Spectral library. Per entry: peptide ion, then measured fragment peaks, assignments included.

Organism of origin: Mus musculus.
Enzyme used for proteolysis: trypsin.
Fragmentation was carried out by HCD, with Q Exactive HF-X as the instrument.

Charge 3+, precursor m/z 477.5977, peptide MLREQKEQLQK
104.053 <27%> imm. M
110.072 <20%>
129.102 <100%> y1-H2O
130.086 <26%> y1-NH3
136.076 <78%>
147.113 <32%> y1
217.137 <21%> a2
232.141 <11%>
240.134 <12%>
258.145 <12%> y2-NH3
265.118 <36%>
293.113 <17%>
301.128 <5%>
331.182 <10%>
360.236 <11%>
386.701 <6%>
388.255 <6%> y3
395.705 <10%>
516.313 <6%> y4
530.274 <10%> b4
545.302 <8%>
546.334 <17%>
564.810 <7%>
587.321 <6%>
600.327 <20%>
650.372 <13%> y10++
658.334 <13%> b5
661.363 <51%>
758.360 <4%>
772.393 <4%>
773.439 <4%>
786.428 <5%> b6
790.406 <16%>
842.968 <2%>
897.461 <3%> b7-H2O
912.468 <3%>
915.478 <3%> b7
1025.571 <2%>
1043.518 <2%>
Assignment confidence: very high, 99%